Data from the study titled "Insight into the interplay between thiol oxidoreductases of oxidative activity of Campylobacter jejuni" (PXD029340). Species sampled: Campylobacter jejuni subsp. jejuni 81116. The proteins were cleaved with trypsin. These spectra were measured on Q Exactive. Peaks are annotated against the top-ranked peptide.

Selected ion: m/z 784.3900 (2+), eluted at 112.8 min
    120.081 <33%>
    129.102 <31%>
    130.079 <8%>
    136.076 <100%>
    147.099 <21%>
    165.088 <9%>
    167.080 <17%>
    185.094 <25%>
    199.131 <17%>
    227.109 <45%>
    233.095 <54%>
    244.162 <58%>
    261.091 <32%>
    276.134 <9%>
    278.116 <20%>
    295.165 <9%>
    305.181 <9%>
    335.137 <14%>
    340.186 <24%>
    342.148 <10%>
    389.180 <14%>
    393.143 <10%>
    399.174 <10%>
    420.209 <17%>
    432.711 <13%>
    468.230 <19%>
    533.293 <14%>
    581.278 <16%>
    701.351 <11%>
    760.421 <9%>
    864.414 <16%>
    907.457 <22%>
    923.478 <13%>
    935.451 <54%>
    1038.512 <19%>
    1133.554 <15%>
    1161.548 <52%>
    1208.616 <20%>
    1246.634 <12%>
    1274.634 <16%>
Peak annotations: 305.181 y3; 420.209 y4; 533.293 y5; 760.421 y7; 923.478 y8; 1038.512 y9; 1208.616 y11; 261.091 b2; 129.102 y1-H2O; 342.148 b3-H2O; 399.174 b4-H2O; 233.095 a2; 393.143 DYN internal; 136.076 Y immonium
Top candidate: EMVGLDYNIIDASK [0.99]
Precursor mass error: +3.5 ppm | Neutral mass: 1566.765 Da